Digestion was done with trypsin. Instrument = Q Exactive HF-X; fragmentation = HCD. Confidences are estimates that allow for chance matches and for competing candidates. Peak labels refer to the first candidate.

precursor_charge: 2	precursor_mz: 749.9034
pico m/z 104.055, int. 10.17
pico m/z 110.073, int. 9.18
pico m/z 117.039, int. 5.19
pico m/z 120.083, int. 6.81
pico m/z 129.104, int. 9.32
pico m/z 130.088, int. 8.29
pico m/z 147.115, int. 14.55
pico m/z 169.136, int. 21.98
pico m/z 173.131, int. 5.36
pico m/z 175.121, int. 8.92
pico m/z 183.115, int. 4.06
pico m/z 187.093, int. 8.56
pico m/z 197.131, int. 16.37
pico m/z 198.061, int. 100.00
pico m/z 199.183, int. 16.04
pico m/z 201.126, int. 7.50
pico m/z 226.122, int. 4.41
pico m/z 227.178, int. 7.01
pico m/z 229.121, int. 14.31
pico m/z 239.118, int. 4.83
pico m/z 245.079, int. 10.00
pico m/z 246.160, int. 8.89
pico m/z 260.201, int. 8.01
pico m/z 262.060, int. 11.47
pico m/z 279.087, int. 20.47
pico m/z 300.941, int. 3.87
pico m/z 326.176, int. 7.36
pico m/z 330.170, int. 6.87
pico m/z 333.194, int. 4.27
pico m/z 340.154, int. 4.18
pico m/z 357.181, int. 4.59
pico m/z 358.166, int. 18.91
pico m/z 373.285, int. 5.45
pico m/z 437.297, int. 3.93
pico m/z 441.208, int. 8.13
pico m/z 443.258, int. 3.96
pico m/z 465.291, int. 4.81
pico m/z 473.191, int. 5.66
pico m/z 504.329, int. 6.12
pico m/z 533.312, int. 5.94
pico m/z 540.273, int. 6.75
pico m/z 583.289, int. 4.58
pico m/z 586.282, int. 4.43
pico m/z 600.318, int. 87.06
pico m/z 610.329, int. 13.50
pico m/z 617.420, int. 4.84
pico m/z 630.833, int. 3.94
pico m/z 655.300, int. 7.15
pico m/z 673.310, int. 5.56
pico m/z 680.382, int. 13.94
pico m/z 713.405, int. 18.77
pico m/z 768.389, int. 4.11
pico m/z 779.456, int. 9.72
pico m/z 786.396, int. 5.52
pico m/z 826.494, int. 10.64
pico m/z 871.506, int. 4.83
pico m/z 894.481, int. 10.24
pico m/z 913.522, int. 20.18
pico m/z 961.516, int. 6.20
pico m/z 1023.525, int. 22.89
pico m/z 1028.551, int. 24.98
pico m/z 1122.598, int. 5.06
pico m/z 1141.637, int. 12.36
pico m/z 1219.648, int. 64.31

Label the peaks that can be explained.
175.12 y1 +R, 246.16 y2 +A, 600.32 y5 +PQE, 713.41 y6 +I, 826.49 y7 +L, 913.52 y8 +S, 1028.55 y9 +D, 1141.64 y10 +L, 229.12 b2 +LN[Deamidated], 358.17 b3 +E, 586.28 b5 +LD, 673.31 b6 +S, 786.40 b7 +L, 583.29 y5-NH3, 340.15 b3-H2O, 655.30 b6-H2O, 768.39 b7-H2O, 201.13 a2, 330.17 a3, 473.19 internal N[Deamidated]ELD

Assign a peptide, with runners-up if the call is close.
LN[Deamidated]ELDSLIPQEAR
Confidence in the match: 98%

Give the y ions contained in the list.
y1, y2, y5, y6, y7, y8, y9 and y10.

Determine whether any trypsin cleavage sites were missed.
No site was missed.